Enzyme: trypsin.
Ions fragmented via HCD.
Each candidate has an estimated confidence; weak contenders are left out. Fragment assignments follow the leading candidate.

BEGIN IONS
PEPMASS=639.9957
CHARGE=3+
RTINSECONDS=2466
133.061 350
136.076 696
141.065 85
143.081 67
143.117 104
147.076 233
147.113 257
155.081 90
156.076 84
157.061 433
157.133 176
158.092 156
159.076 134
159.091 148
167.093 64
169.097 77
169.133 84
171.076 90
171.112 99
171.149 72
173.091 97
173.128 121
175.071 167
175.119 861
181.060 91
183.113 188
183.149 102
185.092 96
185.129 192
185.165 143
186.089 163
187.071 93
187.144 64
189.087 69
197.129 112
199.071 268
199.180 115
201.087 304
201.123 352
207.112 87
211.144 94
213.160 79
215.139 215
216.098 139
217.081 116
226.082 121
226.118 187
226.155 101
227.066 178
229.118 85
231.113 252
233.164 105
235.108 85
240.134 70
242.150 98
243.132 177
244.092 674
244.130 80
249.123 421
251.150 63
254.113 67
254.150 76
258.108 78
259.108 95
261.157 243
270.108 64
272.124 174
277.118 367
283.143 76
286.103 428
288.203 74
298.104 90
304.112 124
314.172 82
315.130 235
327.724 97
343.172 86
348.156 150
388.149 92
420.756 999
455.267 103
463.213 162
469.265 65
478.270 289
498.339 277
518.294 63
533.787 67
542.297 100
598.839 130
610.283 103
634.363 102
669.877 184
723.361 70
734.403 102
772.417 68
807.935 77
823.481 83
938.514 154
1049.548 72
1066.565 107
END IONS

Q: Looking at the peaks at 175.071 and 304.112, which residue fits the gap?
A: Peak-to-peak difference 129.041; matches glutamate (E), residue mass 129.043.

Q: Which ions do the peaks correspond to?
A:
* 175.119 = y1
* 288.203 = y2
* 498.339 = y4
* 327.724 = y5^2+
* 420.756 = y7^2+
* 478.270 = y8^2+
* 542.297 = y9^2+
* 598.839 = y10^2+
* 634.363 = y11^2+
* 669.877 = y12^2+
* 734.403 = y13^2+
* 807.935 = y14^2+
* 175.071 = b2
* 304.112 = b3
* 158.092 = y1-NH3
* 823.481 = y7-NH3
* 938.514 = y8-NH3
* 469.265 = y8-H2O^2+
* 1066.565 = y9-NH3
* 533.787 = y9-NH3^2+
* 157.061 = b2-H2O
* 286.103 = b3-H2O
* 147.076 = a2
* 254.113 = int. EAA-H2O
* 272.124 = int. EAA
* 343.172 = int. GER
* 348.156 = int. FEA

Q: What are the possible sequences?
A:
#1 SSEFEAAIQN(deam)GERPLLR | 99%

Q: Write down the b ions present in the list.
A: b2 and b3.